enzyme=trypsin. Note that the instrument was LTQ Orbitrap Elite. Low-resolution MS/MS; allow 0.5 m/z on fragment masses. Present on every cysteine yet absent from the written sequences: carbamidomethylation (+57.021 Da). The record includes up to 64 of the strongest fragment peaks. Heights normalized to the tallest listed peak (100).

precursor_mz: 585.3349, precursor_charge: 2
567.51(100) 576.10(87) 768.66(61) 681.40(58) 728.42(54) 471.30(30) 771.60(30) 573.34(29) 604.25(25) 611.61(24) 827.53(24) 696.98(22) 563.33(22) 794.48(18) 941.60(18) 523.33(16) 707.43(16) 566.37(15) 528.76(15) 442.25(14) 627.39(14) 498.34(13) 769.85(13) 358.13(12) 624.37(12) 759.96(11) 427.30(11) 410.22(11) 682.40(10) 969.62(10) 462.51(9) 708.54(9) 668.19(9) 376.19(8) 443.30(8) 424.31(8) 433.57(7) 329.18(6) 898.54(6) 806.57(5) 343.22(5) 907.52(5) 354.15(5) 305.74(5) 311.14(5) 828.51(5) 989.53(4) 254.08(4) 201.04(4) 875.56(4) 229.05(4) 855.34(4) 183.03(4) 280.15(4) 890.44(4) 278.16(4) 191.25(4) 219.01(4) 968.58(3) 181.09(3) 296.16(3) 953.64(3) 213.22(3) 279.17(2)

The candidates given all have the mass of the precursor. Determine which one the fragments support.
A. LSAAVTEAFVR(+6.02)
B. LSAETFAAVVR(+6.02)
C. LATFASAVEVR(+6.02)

LSAAVTEAFVR(+6.02), choice A. Tally of matched b and y ions: 15 for A, 10 for B and 7 for C.

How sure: 99%
Peak labels:
181.09  y1
280.15  y2
427.30  y3
498.34  y4
627.39  y5
728.42  y6
827.53  y7
898.54  y8
969.62  y9
528.76  y10++
201.04  b2
343.22  b4
442.25  b5
890.44  b9
989.53  b10
410.22  y3-NH3
183.03  b2-H2O
254.08  b3-H2O
424.31  b5-H2O
576.10  precursor-H2O++
828.51  y7 isotope